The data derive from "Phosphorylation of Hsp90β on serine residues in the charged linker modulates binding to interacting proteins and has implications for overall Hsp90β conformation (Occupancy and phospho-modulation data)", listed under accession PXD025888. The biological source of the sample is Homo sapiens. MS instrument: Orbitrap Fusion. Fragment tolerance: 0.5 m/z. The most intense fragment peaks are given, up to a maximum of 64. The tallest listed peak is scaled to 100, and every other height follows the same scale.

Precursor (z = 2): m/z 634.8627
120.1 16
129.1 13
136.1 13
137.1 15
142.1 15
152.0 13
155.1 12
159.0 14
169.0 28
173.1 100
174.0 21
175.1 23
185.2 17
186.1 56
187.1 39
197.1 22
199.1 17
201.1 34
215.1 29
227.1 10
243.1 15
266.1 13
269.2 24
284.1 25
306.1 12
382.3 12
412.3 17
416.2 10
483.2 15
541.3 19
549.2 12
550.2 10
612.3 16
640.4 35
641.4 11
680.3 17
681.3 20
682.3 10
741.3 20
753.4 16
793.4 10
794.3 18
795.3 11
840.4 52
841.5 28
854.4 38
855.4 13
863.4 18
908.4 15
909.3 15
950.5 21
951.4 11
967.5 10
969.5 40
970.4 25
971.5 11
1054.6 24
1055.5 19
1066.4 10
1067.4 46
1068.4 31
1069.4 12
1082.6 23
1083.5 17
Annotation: y1 +K(+8.01) (155.1); y2 +N (269.2); y3 +L (382.3); y4 +T (483.2); y5 +E (612.3); y6 +E (741.3); y7 +L (854.4); y8 +L (967.5); y9 +S (1054.6); b2 +LT (215.1); y1-H2O (137.1); y8-NH3 (950.5); b2-H2O (197.1); b3-H2O (284.1); y7 iso1 (855.4); y8-NH3 iso1 (951.4); y9 iso1 (1055.5)
Sequence: LTSLLEETLNK(+8.01) 99%
Calculated monoisotopic mass: 1267.7115 Da; Matched intensity: 24%; Bonds covered: 9 of 10; Protein match: Nuclear receptor-binding protein (NRBP1, Q9UHY1); Species: Homo sapiens; Observed mass: 1267.711 Da